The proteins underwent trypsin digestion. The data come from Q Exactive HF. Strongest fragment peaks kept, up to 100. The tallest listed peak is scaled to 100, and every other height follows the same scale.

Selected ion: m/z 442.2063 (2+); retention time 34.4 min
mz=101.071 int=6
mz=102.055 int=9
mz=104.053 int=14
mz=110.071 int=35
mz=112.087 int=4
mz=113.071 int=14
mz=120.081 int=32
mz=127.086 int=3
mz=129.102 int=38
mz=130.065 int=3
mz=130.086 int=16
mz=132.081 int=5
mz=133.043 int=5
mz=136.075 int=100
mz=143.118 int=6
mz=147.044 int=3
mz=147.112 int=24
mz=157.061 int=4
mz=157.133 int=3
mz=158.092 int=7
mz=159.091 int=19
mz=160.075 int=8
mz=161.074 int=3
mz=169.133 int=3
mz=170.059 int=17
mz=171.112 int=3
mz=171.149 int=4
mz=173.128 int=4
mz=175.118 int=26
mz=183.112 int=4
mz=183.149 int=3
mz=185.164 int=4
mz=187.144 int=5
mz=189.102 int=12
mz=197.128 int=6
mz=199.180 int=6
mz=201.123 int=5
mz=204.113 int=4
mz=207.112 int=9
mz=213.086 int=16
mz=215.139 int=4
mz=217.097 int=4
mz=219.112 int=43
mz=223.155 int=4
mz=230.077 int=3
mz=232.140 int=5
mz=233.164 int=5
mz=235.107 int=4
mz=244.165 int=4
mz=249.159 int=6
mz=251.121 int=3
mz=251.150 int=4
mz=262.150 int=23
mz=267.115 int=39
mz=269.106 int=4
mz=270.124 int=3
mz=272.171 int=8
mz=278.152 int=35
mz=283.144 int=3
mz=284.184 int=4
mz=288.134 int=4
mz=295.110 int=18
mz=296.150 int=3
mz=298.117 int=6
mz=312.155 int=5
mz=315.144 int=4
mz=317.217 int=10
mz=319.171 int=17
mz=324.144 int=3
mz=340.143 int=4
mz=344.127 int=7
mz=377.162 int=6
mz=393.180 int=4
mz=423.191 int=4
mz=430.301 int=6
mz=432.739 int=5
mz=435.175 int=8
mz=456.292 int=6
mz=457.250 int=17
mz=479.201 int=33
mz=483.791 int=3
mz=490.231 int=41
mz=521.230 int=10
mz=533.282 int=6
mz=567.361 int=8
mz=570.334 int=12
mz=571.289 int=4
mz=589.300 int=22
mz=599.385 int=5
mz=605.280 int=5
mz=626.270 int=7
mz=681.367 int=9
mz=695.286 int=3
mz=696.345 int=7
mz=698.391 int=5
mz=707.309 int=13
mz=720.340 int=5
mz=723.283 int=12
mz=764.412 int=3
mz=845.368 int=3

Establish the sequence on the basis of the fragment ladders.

Precursor record: m/z 442.2063 | charge 2+ | neutral mass 882.398 Da.

Series: y; read from: C-terminus; start: water plus a proton (19.018):
y1 147.112: +128.094 = K
y2 278.152: +131.040 = M
y3 393.180: +115.028 = D
y4 490.231: +97.051 = P
y5 589.300: +99.069 = V
y6 720.340: +131.040 = M
From the last y ion to the whole peptide (MH+): 163.07 = Y

The assignment is YMVPDMK, and calculation gives its mass as 882.398 Da.

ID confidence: very high
Peak assignments: 104.053 is Imm-M | 129.102 is y1-18 | 130.086 is y1-17 | 136.075 is Imm-Y | 147.112 is y1 | 267.115 is a2 | 278.152 is y2 | 295.110 is b2 | 312.155 is internal VPD | 344.127 is internal PDM | 393.180 is y3 | 490.231 is y4 | 571.289 is y5-18 | 589.300 is y5 | 720.340 is y6